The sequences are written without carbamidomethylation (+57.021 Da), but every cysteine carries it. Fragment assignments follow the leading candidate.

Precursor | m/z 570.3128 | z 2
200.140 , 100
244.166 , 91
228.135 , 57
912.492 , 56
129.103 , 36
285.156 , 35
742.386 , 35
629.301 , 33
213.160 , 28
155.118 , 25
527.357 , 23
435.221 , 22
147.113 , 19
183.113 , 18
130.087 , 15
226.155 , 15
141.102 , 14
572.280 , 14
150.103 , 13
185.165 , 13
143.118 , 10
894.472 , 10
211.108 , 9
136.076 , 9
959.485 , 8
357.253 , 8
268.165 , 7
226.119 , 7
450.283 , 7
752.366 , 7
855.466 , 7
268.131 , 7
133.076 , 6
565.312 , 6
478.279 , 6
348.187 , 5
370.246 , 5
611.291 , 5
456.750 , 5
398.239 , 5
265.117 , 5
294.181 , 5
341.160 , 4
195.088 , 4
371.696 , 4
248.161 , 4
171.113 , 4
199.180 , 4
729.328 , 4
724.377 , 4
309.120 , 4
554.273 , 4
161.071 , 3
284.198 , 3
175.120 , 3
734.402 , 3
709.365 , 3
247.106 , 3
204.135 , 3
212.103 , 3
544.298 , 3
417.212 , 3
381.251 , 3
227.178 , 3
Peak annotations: 129.103 y(1)-18, 130.087 y(1)-17, 143.118 internal IG-28, 147.113 y(1), 171.113 internal IG, 195.088 internal GH, 199.180 internal II-28, 200.140 a(2), 204.135 y(2), 211.108 b(2)-17, 227.178 internal II, 228.135 b(2), 268.131 b(3)-17, 284.198 internal IGI, 285.156 b(3), 348.187 y(4), 370.246 a(4), 371.696 y(8)^2, 398.239 b(4), 417.212 y(5)-18, 435.221 y(5), 456.750 y(10)^2, 554.273 y(6)-18, 572.280 y(6), 611.291 y(7)-18, 629.301 y(7), 724.377 y(8)-18, 742.386 y(8), 855.466 y(9), 894.472 y(10)-18, 912.492 y(10)
Potential peptides:
* NIGIIGHSGSGK, probability 99%
Modified residues: none; Molecular formula: C48H82N16O16; Calculated mass: 1138.6095 Da; Intensity explained: 59%; Backbone bonds with an ion: 9 of 11; Precursor neutral mass: 1138.611 Da

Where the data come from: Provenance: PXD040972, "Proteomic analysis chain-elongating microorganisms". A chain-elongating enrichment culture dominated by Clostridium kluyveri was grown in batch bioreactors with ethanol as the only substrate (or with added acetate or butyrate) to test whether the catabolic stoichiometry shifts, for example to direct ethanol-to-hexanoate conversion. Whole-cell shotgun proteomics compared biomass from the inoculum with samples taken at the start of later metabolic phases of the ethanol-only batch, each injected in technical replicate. Conditions of this sample: organism: Clostridium kluyveri-dominated enrichment culture; material: cell pellet; medium: mineral medium. Proteolysis was carried out with trypsin. Measured on Q Exactive (HCD).